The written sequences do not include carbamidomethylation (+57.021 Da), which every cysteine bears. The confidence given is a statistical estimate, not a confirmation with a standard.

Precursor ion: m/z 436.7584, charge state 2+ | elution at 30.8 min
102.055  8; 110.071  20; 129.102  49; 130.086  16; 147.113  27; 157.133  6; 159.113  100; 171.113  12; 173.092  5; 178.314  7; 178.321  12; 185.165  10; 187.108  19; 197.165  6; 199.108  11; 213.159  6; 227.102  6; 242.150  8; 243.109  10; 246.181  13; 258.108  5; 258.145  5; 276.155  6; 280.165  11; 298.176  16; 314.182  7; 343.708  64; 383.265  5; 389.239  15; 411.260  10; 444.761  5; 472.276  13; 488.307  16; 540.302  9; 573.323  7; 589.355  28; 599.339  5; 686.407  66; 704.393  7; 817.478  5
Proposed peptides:
- SVPTVLEK, almost certain
Chemical formula: C39H69N9O13
Precursor neutral mass: 871.502 Da
Identified fragments: imm(E) 102.055, y1-18 129.102, y1-17 130.086, y1 147.113, a2 159.113, int. PT-28 171.113, int. VL-28 185.165, b2 187.108, int. PT 199.108, int. VL 213.159, y2-18 258.145, y2 276.155, int. VPT-18 280.165, int. VPT 298.176, y6^2 343.708, y3 389.239, int. PTVL 411.260, y4 488.307, int. PTVLE 540.302, y5 589.355, y6 686.407

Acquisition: Sample details: organism: Homo sapiens; method: Orbitrap Fusion Lumos, trypsin digest, EThcD. Proteins were cut into peptides with trypsin. Acquired with HCD fragmentation.